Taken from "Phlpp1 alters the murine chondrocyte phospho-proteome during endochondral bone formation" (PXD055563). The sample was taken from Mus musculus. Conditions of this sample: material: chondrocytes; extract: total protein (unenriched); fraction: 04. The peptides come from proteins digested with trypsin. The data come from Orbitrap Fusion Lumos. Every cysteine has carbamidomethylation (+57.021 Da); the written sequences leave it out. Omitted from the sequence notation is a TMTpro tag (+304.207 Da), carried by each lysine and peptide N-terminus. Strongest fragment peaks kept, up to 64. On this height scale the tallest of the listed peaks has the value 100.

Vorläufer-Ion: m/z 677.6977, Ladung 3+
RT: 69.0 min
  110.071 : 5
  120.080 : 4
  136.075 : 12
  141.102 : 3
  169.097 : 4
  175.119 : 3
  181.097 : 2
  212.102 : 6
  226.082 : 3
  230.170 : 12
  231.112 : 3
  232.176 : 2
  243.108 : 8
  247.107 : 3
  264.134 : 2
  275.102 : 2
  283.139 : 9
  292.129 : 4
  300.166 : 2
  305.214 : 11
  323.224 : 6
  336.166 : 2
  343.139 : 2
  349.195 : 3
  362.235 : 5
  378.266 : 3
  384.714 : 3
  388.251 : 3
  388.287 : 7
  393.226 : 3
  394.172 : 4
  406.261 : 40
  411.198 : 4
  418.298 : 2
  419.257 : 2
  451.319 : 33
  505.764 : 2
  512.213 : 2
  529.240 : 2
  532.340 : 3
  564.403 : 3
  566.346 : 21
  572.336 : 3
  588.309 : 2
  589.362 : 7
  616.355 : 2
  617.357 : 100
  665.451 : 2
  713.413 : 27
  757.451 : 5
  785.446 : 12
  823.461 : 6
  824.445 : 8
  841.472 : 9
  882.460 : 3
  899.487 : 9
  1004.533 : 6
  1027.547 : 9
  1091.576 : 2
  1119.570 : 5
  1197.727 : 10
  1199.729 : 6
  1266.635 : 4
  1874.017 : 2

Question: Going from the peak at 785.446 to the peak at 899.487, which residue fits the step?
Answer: Measured gap 114.041 versus residue mass 114.043: a match to asparagine (N).

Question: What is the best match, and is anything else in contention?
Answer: {"TPNPANQYQFDK": 0.99}

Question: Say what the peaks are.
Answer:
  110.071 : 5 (?)
  120.080 : 4 (F immonium)
  136.075 : 12 (Y immonium)
  141.102 : 3 (internal-PA-CO)
  169.097 : 4 (internal-PA)
  175.119 : 3 (?)
  181.097 : 2 (?)
  212.102 : 6 (internal-PN)
  226.082 : 3 (?)
  230.170 : 12 (?)
  231.112 : 3 (?)
  232.176 : 2 (?)
  243.108 : 8 (internal-NQ)
  247.107 : 3 (?)
  264.134 : 2 (internal-QY-CO)
  275.102 : 2 (?)
  283.139 : 9 (internal-NPA)
  292.129 : 4 (internal-QY)
  300.166 : 2 (?)
  305.214 : 11 (whole tag)
  323.224 : 6 (?)
  336.166 : 2 (?)
  343.139 : 2 (?)
  349.195 : 3 (?)
  362.235 : 5 (?)
  378.266 : 3 (a1)
  384.714 : 3 (?)
  388.251 : 3 (?)
  388.287 : 7 (?)
  393.226 : 3 (?)
  394.172 : 4 (?)
  406.261 : 40 (b1)
  411.198 : 4 (internal-PANQ)
  418.298 : 2 (?)
  419.257 : 2 (?)
  451.319 : 33 (y1)
  505.764 : 2 (?)
  512.213 : 2 (?)
  529.240 : 2 (?)
  532.340 : 3 (?)
  564.403 : 3 (?)
  566.346 : 21 (y2)
  572.336 : 3 (?)
  588.309 : 2 (?)
  589.362 : 7 (a3)
  616.355 : 2 (?)
  617.357 : 100 (b3)
  665.451 : 2 (?)
  713.413 : 27 (y3)
  757.451 : 5 (a5)
  785.446 : 12 (b5)
  823.461 : 6 (y4-H2O)
  824.445 : 8 (y4-NH3)
  841.472 : 9 (y4)
  882.460 : 3 (b6-NH3)
  899.487 : 9 (b6)
  1004.533 : 6 (y5)
  1027.547 : 9 (b7)
  1091.576 : 2 (?)
  1119.570 : 5 (?)
  1197.727 : 10 (?)
  1199.729 : 6 (?)
  1266.635 : 4 (?)
  1874.017 : 2 (?)

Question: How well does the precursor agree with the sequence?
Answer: The calculated m/z equals 677.6979; accordingly, the error equals -0.3 ppm.

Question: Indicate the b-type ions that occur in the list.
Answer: b1, b3, b5, b6 and b7.

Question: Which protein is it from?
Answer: THO complex subunit 5 homolog (Thoc5, Q8BKT7), residues 413 to 424.

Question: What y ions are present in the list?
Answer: y1, y2, y3, y4 and y5.